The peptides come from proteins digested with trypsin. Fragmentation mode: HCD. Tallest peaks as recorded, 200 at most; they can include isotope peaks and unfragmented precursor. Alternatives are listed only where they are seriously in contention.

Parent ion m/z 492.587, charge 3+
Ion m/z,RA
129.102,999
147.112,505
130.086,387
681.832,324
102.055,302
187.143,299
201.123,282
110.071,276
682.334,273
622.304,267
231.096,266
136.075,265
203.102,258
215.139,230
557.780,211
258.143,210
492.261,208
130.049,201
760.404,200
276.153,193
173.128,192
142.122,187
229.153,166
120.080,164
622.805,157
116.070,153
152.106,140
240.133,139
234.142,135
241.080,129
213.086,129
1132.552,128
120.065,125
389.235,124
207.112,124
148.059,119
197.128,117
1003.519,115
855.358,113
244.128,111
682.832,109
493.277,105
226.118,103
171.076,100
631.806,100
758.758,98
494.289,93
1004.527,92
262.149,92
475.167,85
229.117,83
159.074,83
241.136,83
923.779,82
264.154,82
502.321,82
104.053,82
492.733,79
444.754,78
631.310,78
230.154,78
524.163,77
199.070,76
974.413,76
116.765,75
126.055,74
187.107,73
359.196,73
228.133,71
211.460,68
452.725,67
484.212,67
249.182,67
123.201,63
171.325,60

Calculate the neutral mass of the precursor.
In daltons, 1474.739, from (m/z − 1.00728) × 3.

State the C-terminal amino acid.
K (lysine).

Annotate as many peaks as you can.
m/z 129.102: y(1)-H2O
m/z 147.112: y(1)
m/z 130.086: y(1)-NH3
m/z 681.832: y(11)^2
m/z 102.055: imm. E
m/z 187.143: a(2)
m/z 682.334: y(11)^2 M+1
m/z 622.304: y(10)-H2O^2
m/z 215.139: b(2)
m/z 557.780: y(9)-H2O^2
m/z 258.143: y(2)-H2O
m/z 760.404: y(6)
m/z 276.153: y(2)
m/z 622.805: y(10)-H2O^2 M+1
m/z 1132.552: y(9)
m/z 389.235: y(3)
m/z 197.128: b(2)-H2O
m/z 1003.519: y(8)
m/z 682.832: y(11)^2 M+2
m/z 1004.527: y(8) M+1
m/z 475.167: internal TEED
m/z 502.321: y(4)
m/z 444.754: y(7)^2
m/z 631.310: y(10)^2
m/z 974.413: b(8)

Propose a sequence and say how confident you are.
LTEEDKQ[+0.9840]EILEK [0.98]

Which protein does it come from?
HIT family protein (GXM18_12455, A0ABX6J881), residues 120 to 131.

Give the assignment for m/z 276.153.
m/z 276.153 = y(2); the last 2 residues (EK), charge 1+.

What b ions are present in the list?
b2 and b8.

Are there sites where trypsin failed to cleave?
Uncut after K6; total 1.